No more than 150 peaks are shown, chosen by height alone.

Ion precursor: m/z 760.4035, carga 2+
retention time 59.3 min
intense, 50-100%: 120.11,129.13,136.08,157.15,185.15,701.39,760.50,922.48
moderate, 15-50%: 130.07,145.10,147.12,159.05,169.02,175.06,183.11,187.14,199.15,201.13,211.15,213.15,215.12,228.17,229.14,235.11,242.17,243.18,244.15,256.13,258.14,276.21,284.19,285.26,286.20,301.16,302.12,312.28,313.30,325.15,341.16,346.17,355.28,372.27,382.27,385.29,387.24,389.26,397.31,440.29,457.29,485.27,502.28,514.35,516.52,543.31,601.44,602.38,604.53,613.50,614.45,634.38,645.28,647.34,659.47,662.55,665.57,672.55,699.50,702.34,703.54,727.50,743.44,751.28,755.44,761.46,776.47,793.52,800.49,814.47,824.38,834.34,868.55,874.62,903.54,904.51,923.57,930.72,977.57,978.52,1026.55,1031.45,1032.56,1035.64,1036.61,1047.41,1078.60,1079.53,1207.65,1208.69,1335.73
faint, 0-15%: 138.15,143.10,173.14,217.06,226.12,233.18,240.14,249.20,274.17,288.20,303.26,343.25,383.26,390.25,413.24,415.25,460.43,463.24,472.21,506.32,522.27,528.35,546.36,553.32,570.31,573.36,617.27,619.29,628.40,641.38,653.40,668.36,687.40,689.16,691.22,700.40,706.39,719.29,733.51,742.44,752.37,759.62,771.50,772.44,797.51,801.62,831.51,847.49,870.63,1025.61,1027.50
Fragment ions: y1-H2O (129.13), imm. Y (136.08), y1 (147.12), a2 (157.15), b2 (185.15), b3 (242.17), y2-H2O (258.14), y2 (276.21), b4 (313.30), y3-NH3 (372.27), y3 (389.26), a5 (457.29), b5 (485.27), y4 (502.28), y5-H2O (647.34), y6-NH3 (776.47), y6 (793.52), y7 (922.48), y7 isotope (923.57), y8 (1035.64), y8 isotope (1036.61), y9 (1207.65), y9 isotope (1208.69), y11 (1335.73)
Likeliest peptide: LAGAD[Carbamidomethyl]IEQYLLEK
Match confidence: probable
Lower-ranked matches: nothing close
Mods: carbamidomethylation on D5
Monoisotopic mass: 1518.7930 Da
Backbone bonds with an ion: 10 of 12
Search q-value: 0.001

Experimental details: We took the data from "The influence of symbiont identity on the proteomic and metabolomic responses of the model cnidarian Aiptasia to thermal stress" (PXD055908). In terms of species, the sample is from Exaiptasia diaphana. The study asks how the identity of the dinoflagellate symbiont (native Breviolum minutum versus non-native Symbiodinium microadriaticum or Durusdinium trenchii) shapes the host proteome and metabolome response of the anemone Aiptasia to heat stress. Inoculated anemones were kept at control temperature or ramped to 32 °C, with 5 replicate jars per symbiont and temperature, and the host fraction was analysed. Experimental condition: material: host tissue fraction (symbionts removed). The digestion used trypsin. The spectra come from Orbitrap Fusion Lumos, and fragmentation was by HCD. Fragments were measured at unit resolution, so match them within 0.5 m/z.